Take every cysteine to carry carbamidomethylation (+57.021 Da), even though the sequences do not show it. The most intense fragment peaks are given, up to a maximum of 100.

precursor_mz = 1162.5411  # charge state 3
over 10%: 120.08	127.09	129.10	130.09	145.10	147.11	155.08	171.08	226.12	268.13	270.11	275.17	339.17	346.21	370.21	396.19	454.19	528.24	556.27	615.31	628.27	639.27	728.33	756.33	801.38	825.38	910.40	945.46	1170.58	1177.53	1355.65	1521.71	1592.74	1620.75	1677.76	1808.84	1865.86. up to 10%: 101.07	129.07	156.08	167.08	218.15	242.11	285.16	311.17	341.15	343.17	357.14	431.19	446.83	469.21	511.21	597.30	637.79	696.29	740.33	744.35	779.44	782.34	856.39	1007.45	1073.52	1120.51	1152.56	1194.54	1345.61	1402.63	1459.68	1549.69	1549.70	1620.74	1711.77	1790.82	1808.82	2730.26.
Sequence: no peptide assigned
Neutral mass: 3484.601 Da

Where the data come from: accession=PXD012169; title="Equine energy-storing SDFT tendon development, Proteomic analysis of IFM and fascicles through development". The sample is from Equus caballus. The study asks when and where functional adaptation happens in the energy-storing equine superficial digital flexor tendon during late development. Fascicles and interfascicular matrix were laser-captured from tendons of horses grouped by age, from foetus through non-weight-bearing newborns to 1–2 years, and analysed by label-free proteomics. The proteins were cleaved with trypsin. The mass spectrometer used for acquisition was Q Exactive.